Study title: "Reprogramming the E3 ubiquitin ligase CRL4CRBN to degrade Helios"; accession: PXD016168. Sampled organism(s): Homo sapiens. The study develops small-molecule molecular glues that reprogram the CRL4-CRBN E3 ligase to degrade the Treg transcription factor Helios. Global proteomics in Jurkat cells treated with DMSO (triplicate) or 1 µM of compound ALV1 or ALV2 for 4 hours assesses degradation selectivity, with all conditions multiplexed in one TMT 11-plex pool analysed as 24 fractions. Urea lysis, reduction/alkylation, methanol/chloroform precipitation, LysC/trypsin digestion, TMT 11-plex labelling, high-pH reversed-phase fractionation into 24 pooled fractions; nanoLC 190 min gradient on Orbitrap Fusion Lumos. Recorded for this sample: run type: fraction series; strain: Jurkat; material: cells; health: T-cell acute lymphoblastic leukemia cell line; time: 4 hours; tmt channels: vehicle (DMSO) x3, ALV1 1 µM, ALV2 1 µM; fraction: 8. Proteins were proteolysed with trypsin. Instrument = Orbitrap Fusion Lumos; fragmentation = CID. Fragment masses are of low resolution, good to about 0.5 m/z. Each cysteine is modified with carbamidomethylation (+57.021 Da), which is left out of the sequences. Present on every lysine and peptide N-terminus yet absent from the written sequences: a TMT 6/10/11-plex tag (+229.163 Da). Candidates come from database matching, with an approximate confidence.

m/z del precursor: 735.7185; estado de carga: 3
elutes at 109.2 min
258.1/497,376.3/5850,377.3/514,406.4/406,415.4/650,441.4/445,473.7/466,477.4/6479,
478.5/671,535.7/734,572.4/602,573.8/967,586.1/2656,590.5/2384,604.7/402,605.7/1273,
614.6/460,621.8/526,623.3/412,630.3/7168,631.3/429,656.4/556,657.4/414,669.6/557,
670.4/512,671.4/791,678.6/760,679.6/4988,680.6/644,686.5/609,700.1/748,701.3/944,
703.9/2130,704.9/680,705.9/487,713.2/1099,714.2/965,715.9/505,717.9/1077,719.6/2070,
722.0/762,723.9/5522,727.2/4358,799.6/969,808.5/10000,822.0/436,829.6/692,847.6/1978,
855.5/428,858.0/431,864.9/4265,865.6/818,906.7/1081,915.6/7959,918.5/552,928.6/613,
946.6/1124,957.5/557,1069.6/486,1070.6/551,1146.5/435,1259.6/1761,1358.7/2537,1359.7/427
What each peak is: 376.3: y1, 377.3: y1 isotope, 477.4: y2, 478.5: y2 isotope, 572.4: y3-18, 573.8: b9^2, 590.5: y3, 630.3: b10^2, 679.6: b11^2, 700.1: y10-18^2, 719.6: y4, 799.6: b13-18^2, 808.5: b13^2, 829.6: y5-18, 847.6: y5, 864.9: b14^2, 906.7: b15-18^2, 915.6: b15^2, 918.5: b7, 928.6: y6-18, 946.6: y6, 1146.5: b9, 1259.6: b10, 1358.7: b11, 1359.7: b11 isotope
Proposed sequence: GDDNTGENNIVQELTK, firm, 99%
Modified residues: only the fixed ones; Formula: C86[13C]8H155N23[15N]2O35; Monoisotopic mass: 2204.1326 Da; Error: +0.5 ppm; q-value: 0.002; Protein: Arf-GAP with SH3 domain, ANK repeat and PH domain-containing protein 2 (ASAP2, O43150)